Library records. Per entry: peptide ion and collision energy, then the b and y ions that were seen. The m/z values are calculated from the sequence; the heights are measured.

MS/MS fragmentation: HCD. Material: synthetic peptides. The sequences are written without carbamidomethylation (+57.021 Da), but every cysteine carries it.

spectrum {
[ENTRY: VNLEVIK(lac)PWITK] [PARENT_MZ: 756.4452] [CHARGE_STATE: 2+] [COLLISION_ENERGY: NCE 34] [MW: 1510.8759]
# m/e  Abundance  Ion
1298.772  15  y10
1185.688  29  y9
1056.645  33  y8
957.577  36  y7
844.493  47  y6
668.398  2  b6
644.377  100  y5
555.314  4  b5
547.324  6  y4
456.245  23  b4
361.245  10  y3
327.203  30  b3
248.160  11  y2
214.119  88  b2
147.113  7  y1
}

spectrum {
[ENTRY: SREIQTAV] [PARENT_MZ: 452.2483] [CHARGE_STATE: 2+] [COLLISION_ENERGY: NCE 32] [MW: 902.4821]
# m/e  Abundance  Ion
786.410  54  b7
715.373  100  b6
614.326  99  b5
486.267  66  b4
373.183  19  b3
358.190  15  b6^2
307.666  19  b5^2
290.171  5  y3
244.140  6  b2
189.123  42  y2
118.086  68  y1
}

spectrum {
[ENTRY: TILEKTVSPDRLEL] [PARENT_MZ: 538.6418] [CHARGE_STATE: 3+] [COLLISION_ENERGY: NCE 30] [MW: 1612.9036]
# m/e  Abundance  Ion
1286.695  2  y11
1157.652  6  y10
1029.557  37  y9
928.510  25  y8
872.509  3  b8
829.441  62  y7
785.477  2  b7
756.935  3  y13^2
742.409  92  y6
741.912  13  b13^2
700.393  100  y12^2
686.408  7  b6
677.390  2  b12^2
645.357  10  y5
643.851  26  y11^2
620.848  4  b11^2
585.361  2  b5
579.330  42  y10^2
530.330  9  y4
457.266  3  b4
415.224  9  y7^2
371.708  35  y6^2
328.223  2  b3
215.139  58  b2
132.102  14  y1
}

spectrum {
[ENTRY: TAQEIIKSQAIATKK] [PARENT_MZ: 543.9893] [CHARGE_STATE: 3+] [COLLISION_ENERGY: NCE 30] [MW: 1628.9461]
# m/e  Abundance  Ion
1200.767  2  y11
1087.683  5  y10
1070.584  1  b10
974.599  12  y9
846.504  25  y8
764.956  25  y14^2
759.472  5  y7
742.428  3  b14^2
729.438  91  y13^2
665.409  100  y12^2
631.414  17  y6
600.887  52  y11^2
560.377  16  y5
543.277  8  b5
535.796  8  b10^2
487.803  33  y9^2
447.293  27  y4
430.193  15  b4
423.756  7  y8^2
380.240  1  y7^2
376.255  10  y3
316.211  2  y6^2
301.151  13  b3
280.692  5  y5^2
275.208  9  y2
224.150  1  y4^2
173.092  60  b2
147.113  22  y1
}

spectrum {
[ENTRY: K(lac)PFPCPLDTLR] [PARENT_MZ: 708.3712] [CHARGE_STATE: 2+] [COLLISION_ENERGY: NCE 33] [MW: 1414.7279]
# m/e  Abundance  Ion
714.414  55  y6
617.362  2  y5
542.297  2  b4
504.278  5  y4
445.245  100  b3
389.251  25  y3
357.711  3  y6^2
298.176  26  b2
288.203  3  y2
175.119  17  y1
}

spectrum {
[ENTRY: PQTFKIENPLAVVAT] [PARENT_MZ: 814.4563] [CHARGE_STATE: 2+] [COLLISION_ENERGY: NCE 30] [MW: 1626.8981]
# m/e  Abundance  Ion
1338.742  6  b12
1239.673  7  b11
1168.636  3  b10
958.499  8  b8
844.456  4  b7
719.409  3  b13^2
715.414  4  b6
669.874  37  b12^2
620.340  100  b11^2
602.330  7  b5
584.822  24  b10^2
528.280  16  b9^2
479.753  3  b8^2
474.235  6  b4
389.239  1  y4
327.166  7  b3
290.171  3  y3
226.119  15  b2
191.103  5  y2
120.066  2  y1
}

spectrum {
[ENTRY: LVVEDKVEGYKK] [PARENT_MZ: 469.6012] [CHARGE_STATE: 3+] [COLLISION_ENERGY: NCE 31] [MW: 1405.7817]
# m/e  Abundance  Ion
1095.568  5  y9
966.525  10  y8
851.499  4  y7
723.404  11  y6
647.356  23  y11^2
624.335  11  y5
597.822  100  y10^2
548.288  22  y9^2
495.293  8  y4
483.766  19  y8^2
426.253  5  y7^2
312.228  1  b3
275.208  7  y2
213.160  25  b2
147.113  24  y1
}

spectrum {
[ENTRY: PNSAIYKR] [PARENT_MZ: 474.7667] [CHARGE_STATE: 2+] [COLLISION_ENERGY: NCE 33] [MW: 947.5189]
# m/e  Abundance  Ion
851.473  100  y7
737.430  92  y6
650.398  30  y5
579.361  33  y4
466.277  32  y3
426.240  6  y7^2
370.172  8  b4
303.214  6  y2
299.135  13  b3
212.103  38  b2
175.119  66  y1
}

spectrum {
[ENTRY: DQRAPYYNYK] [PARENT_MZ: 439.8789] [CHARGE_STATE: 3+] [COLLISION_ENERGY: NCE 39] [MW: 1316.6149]
# m/e  Abundance  Ion
847.398  4  y6
750.346  16  y5
731.347  9  b6
587.282  50  y4
568.284  2  b5
537.772  6  y8^2
471.231  89  b4
424.219  46  y3
400.194  100  b3
310.176  85  y2
294.145  2  y4^2
284.646  12  b5^2
244.093  10  b2
236.119  13  b4^2
200.601  48  b3^2
147.113  56  y1
}